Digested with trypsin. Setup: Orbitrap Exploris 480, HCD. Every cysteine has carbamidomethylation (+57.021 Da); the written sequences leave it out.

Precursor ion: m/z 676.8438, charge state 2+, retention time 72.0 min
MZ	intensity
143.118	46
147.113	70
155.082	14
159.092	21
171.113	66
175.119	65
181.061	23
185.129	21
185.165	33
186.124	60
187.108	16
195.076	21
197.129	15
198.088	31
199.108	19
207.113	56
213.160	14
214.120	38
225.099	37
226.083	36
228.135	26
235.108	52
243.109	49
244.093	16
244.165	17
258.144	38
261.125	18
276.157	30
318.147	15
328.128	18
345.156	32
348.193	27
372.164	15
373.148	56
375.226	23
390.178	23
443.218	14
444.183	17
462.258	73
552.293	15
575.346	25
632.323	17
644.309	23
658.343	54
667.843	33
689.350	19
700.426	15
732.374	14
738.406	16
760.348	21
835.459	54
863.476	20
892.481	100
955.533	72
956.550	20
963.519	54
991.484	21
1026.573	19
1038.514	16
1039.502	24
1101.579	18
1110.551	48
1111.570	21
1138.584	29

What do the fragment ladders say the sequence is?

Precursor m/z 676.8438 at 2+ works out to 1351.673 Da neutral mass.

y ions read from the C-terminal end; the starting point is water plus a proton (19.018):
y1 147.113: +128.095 = K
y2 276.157: +129.044 = E
y3 375.226: +99.069 = V
y4 462.258: +87.032 = S
y5 575.346: +113.088 = L/I
y6 738.406: +163.060 = Y
y7 835.459: +97.053 = P
y8 892.481: +57.022 = G
y9 963.519: +71.038 = A
Remaining mass between the last y ion and MH+: 389.16 = a stretch of undetermined residues

b series, N-terminal residue first, counted from a proton (1.007):
b2 243.109: +242.102 = possibly N + Q
b3 390.178: +147.069 = F

What the steps support is [gap 242.102]FAGPYLSVEK; they leave the rest open. I and L are not distinguished.

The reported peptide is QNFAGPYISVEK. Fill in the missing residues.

242.102: QN, 242.102 by calculation
Peptide mass: 1351.677 Da (calculated).

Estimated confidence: 99%
Peak annotations: 147.113 y(1) +K, 276.157 y(2) +E, 375.226 y(3) +V, 462.258 y(4) +S, 575.346 y(5) +I, 738.406 y(6) +Y, 835.459 y(7) +P, 892.481 y(8) +G, 963.519 y(9) +A, 243.109 b(2) +QN, 390.178 b(3) +F, 258.144 y(2)-H2O, 225.099 b(2)-H2O, 226.083 b(2)-NH3, 372.164 b(3)-H2O, 373.148 b(3)-NH3, 760.348 b(7)-H2O, 667.843 p-H2O++, 318.147 internal GPY, 689.350 internal PYISVE